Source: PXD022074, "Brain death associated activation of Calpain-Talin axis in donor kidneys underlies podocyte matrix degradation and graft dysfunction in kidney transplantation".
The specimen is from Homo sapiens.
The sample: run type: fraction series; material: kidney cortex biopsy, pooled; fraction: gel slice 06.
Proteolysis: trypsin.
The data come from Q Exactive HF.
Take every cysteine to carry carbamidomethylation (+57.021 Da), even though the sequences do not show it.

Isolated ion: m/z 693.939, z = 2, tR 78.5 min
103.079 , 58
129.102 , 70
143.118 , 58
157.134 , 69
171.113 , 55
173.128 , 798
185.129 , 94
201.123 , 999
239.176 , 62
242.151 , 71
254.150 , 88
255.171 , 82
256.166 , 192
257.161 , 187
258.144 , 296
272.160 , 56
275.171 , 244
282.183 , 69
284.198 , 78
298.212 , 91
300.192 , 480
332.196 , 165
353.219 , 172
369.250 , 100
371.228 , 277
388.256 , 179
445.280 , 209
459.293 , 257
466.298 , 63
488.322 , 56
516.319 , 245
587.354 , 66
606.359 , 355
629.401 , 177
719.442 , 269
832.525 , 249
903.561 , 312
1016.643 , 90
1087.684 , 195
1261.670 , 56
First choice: SLVALALIFAIQK, 0.99
Modifications: none; Intensity explained: 88%; Bonds covered: 10 of 12; Residues the ladder does not order: S1-L2, Q12-K13
Ions assigned: 129.102 [y1-H2O], 143.118 [internal-VA-CO], 157.134 [internal-AL-CO], 171.113 [internal-VA], 173.128 [a2], 185.129 [internal-AL], 201.123 [b2], 242.151 [internal-IQ], 256.166 [internal-ALA], 257.161 [y2-H2O], 258.144 [y2-NH3], 275.171 [y2], 282.183 [b3-H2O], 284.198 [internal-LVA], 298.212 [internal-LAL], 300.192 [b3], 332.196 [internal-IFA], 353.219 [b4-H2O], 369.250 [internal-ALAL], 371.228 [b4], 388.256 [y3], 445.280 [internal-ALIF], 459.293 [y4], 466.298 [b5-H2O], 606.359 [y5], 719.442 [y6], 832.525 [y7], 903.561 [y8], 1016.643 [y9], 1087.684 [y10]